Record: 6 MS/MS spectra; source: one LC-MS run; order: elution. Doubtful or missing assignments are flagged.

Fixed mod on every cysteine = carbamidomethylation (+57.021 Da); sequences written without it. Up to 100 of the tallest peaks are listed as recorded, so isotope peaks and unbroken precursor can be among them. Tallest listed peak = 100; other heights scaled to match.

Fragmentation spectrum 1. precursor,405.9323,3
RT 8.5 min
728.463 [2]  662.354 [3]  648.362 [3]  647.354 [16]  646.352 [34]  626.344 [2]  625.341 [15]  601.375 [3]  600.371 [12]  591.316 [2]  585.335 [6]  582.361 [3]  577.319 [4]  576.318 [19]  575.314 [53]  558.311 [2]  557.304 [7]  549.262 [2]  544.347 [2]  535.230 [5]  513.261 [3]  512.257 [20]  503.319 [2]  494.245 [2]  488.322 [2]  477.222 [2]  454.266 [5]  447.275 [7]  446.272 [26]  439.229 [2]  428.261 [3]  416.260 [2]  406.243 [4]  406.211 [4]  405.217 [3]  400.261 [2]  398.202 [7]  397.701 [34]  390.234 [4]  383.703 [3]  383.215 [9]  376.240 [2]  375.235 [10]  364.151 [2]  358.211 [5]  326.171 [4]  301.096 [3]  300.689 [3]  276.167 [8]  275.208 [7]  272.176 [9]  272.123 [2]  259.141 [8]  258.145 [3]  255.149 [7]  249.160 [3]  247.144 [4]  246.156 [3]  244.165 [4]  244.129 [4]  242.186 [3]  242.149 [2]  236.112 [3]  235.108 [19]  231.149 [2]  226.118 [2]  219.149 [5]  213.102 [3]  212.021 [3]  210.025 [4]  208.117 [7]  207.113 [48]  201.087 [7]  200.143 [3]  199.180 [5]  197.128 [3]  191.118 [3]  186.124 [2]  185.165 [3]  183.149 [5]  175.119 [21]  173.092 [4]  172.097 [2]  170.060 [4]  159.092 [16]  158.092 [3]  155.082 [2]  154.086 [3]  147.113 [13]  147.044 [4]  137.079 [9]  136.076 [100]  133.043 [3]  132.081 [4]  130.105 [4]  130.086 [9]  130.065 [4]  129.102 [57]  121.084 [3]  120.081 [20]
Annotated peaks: 147.113 [y_1 +K] | 275.208 [y_2 +K] | 390.234 [y_3 +D] | 503.319 [y_4 +I] | 600.371 [y_5 +P] | 300.689 [y_5 2+] | 728.463 [y_6 +K] | 544.347 [y_9 2+ +FVI] | 276.167 [b_2 +KF] | 375.235 [b_3 +V] | 488.322 [b_4 +I] | 129.102 [y_1-H2O] | 130.086 [y_1-NH3] | 582.361 [y_5-H2O] | 259.141 [b_2-NH3] | 358.211 [b_3-NH3] | 400.261 [precursor-NH3 3+] | 120.081 [imm. F] | 121.084 [imm. F 13C] | 130.105 [y_1-H2O 13C] | 376.240 [b_3 13C] | 601.375 [y_5 13C]
Best candidate: KFVIKPIDKK
Conf.: 90%
Probable second peptide in the scan: YAEAVTR (2+), giving 175.119 [y_1] | 235.108 [b_2] | 364.151 [b_3] | 446.272 [y_4] | 575.314 [y_5] | 646.352 [y_6]

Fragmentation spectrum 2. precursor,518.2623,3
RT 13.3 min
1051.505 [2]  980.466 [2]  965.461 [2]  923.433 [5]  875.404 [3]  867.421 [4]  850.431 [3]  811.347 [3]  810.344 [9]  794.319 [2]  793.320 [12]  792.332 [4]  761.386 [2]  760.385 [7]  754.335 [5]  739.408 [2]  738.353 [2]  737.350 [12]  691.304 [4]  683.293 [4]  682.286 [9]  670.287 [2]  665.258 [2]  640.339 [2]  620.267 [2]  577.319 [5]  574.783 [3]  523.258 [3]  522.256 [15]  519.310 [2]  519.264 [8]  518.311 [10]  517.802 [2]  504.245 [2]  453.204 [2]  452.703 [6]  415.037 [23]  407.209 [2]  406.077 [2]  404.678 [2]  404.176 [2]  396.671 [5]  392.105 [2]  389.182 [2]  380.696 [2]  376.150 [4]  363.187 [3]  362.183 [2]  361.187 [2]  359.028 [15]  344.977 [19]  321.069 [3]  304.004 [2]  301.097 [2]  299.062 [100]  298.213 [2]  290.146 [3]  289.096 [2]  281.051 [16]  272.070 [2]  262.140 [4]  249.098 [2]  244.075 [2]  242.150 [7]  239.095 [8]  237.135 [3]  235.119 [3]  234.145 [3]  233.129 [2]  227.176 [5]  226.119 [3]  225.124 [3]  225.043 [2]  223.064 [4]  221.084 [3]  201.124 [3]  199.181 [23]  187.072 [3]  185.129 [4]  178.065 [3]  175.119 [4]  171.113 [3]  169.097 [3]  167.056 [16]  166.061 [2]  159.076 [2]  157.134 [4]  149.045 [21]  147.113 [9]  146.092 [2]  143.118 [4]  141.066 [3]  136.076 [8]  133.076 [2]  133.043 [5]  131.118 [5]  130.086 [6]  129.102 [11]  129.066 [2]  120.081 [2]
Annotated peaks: 147.113 [y_1 +K] | 760.385 [y_7] | 380.696 [y_7 2+] | 980.466 [y_9 +GY] | 1051.505 [y_10 +A] | 574.783 [y_11 2+ +P] | 242.150 [b_2 +LQ] | 129.102 [y_1-H2O] | 130.086 [y_1-NH3] | 225.124 [b_2-NH3] | 136.076 [imm. Y] | 761.386 [y_7 13C]
Best candidate: LQYPAGYPSDKEGK
Conf.: 90%
Protein's organism: Homo sapiens

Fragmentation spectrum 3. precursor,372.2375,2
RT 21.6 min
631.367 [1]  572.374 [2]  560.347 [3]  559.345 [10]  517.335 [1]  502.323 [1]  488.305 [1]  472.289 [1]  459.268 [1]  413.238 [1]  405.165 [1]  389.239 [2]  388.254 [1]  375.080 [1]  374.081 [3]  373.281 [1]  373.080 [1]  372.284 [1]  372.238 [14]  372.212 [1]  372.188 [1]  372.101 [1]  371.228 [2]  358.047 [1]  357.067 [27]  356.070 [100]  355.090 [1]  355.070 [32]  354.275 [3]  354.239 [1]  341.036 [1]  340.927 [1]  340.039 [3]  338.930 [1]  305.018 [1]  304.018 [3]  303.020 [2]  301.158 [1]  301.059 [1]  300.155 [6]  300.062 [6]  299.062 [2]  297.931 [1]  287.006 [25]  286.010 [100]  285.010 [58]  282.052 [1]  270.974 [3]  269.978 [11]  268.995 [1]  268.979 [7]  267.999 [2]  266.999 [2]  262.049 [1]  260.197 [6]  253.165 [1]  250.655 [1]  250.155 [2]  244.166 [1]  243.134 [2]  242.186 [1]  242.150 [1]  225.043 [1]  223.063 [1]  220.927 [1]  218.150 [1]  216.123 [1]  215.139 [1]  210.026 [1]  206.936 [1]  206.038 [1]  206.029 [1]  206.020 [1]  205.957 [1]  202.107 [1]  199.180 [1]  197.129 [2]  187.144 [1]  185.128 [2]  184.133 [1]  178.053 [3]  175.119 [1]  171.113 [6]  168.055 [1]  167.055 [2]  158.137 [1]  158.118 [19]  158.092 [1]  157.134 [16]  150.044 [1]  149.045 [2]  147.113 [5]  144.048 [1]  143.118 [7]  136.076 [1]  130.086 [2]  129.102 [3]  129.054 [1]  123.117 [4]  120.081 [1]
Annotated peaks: 147.113 [y_1 +K] | 260.197 [y_2 +I] | 389.239 [y_3 +E] | 502.323 [y_4 +L] | 559.345 [y_5 +G] | 185.128 [b_2 +AI] | 242.150 [b_3 +G] | 129.102 [y_1-H2O] | 130.086 [y_1-NH3] | 242.186 [y_2-H2O] | 371.228 [y_3-H2O] | 157.134 [a_2] | 372.238 [precursor 2+] | 158.137 [a_2 13C] | 560.347 [y_5 13C]
Best candidate: AIGLEIK
Conf.: 90%
Protein's organism: Homo sapiens

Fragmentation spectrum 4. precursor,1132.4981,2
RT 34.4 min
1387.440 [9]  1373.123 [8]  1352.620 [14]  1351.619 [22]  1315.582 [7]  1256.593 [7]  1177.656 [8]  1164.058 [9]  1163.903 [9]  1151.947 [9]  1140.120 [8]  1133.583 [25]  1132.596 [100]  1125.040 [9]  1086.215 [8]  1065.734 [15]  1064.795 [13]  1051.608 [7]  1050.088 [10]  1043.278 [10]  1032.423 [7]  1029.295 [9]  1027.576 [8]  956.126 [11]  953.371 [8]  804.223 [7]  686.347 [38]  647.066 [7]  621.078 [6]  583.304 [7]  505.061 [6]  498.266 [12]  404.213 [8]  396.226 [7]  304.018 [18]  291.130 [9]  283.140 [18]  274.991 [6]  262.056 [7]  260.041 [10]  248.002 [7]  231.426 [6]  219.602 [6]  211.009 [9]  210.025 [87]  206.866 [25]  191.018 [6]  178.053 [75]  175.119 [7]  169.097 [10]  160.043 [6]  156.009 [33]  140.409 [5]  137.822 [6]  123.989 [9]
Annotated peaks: no assignments
Best candidate: no confident match

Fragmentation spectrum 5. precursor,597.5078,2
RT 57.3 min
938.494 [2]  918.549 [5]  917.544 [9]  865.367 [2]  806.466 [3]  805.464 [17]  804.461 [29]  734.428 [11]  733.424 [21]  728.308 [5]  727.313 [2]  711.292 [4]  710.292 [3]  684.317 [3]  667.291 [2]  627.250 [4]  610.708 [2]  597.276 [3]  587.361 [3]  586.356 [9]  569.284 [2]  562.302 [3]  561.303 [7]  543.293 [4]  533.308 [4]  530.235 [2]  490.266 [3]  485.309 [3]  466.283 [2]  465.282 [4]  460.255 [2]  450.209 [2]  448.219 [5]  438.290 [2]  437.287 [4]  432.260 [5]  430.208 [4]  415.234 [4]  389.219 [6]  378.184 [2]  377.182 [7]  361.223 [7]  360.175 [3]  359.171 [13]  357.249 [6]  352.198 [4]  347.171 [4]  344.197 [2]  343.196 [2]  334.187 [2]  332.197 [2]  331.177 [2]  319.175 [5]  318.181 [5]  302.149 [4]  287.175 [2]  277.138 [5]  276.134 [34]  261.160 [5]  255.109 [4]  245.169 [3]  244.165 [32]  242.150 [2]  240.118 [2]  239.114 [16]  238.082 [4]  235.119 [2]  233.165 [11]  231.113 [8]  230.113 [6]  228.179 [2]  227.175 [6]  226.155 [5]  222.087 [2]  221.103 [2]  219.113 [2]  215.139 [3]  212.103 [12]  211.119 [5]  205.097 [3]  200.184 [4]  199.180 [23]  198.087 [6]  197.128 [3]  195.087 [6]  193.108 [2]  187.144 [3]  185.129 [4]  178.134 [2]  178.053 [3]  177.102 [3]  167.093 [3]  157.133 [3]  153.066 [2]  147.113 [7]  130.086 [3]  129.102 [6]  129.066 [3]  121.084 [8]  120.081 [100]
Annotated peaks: no assignments
Best candidate: not identified

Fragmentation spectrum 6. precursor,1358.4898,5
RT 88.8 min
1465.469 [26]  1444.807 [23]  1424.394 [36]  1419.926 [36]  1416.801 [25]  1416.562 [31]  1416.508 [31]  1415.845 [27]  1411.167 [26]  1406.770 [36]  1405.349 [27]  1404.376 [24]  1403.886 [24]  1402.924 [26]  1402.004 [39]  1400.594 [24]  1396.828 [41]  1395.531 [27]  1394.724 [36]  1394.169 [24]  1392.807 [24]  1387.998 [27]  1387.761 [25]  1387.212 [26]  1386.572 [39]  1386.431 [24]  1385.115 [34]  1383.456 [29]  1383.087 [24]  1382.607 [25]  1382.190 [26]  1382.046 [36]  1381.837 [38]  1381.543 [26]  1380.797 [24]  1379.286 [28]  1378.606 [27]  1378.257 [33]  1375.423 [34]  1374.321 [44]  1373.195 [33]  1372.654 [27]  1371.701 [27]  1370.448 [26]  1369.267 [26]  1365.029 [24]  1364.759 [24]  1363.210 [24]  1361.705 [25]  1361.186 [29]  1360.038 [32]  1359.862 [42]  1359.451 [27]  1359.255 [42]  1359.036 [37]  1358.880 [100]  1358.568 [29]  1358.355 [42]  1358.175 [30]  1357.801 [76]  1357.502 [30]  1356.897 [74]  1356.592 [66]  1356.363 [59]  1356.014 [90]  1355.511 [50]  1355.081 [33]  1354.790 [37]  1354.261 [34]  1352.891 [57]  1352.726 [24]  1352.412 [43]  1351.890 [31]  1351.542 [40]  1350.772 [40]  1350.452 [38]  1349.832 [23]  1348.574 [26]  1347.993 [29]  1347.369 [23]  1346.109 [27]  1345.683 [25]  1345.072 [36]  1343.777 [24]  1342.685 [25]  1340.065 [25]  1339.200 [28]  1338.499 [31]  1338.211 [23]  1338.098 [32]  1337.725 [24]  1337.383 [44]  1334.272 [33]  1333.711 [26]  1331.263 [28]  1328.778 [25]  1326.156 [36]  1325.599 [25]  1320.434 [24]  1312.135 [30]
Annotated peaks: no assignments
Best candidate: unknown

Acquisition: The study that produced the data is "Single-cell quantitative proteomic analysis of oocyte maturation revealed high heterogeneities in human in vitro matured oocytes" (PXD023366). Species of origin: Homo sapiens. Single-cell label-free proteomics compared human oocytes at the germinal vesicle (immature) stage with metaphase II oocytes matured in vitro or in vivo, to describe protein changes during maturation and heterogeneity of in vitro matured oocytes. Several oocytes were often taken from the same donor. Sample details: material: oocyte (single cell); time: metaphase II; treatment: in vivo maturation. The protease used was trypsin. Fragmentation by HCD; spectra measured on Q Exactive HF.